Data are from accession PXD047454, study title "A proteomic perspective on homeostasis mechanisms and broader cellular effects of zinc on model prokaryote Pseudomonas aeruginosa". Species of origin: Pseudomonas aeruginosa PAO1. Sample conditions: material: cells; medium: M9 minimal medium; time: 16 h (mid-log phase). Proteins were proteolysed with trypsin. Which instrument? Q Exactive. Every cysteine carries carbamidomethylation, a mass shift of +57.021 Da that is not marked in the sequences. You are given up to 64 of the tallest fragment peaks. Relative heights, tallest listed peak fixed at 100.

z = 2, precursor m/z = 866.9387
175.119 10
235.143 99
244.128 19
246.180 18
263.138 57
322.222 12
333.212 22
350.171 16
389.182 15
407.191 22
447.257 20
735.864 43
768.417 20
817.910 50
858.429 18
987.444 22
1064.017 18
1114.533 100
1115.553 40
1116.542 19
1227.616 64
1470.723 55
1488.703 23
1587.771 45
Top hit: VYSGVLSSGDSVLNSVK plus a sodium ion in place of a proton (+21.982 Da), site not determined [0.90]
Observed mass: 1731.863 Da
Peak identities: 246.180 y2+ +VK; 333.212 y3+ +S; 447.257 y4+ +N; 1114.533 y11+; 1227.616 y12+ +L; 1470.723 y15+ +SGV; 735.864 y15++; 263.138 b2+ +VY; 350.171 b3+ +S; 407.191 b4+ +G; 987.444 b10+; 389.182 b4-H2O+; 235.143 a2+; 858.429 parent-NH3++; 244.128 int SGV